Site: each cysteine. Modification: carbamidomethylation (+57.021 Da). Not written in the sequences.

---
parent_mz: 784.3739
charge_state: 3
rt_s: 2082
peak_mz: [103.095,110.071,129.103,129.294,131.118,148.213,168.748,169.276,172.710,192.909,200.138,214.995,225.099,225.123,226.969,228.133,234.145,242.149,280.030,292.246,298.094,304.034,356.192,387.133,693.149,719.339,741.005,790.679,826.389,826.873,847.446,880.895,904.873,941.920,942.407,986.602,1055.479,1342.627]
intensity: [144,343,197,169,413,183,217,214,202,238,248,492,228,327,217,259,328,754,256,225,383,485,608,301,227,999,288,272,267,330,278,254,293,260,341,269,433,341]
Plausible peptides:
#1 IQNLACHTAPCHTKPCEVSK [0.90]
PTMs: only the fixed ones
Elemental formula: C97H159N31O31S3
Calculated monoisotopic mass: 2350.0980 Da
Measured neutral mass: 2350.100 Da
Order not fixed by the main ion series: I1-Q2, A5-C6, H7-A9, P10-T13, P15-V18, S19-K20
Peaks accounted for:
* 234.145 = y2
* 719.339 = y6
* 847.446 = y7
* 1342.627 = y11
* 826.389 = y14 2+
* 941.920 = y16 2+
* 1055.479 = y18 2+
* 242.149 = b2
* 356.192 = b3
* 129.103 = y1-H2O
* 225.123 = b2-NH3
* 200.138 = internal NL-CO
* 228.133 = internal NL
* 298.094 = internal CH
* 387.133 = internal PCE
* 110.071 = imm. H

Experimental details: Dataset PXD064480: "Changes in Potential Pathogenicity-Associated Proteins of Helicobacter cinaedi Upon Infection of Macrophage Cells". Material from Helicobacter cinaedi CCUG 18818 = ATCC BAA-847 was analysed. Sample details: strain: ATCC BAA-847. Peptides were produced with trypsin as the protease. The instrument in this experiment was Q Exactive HF.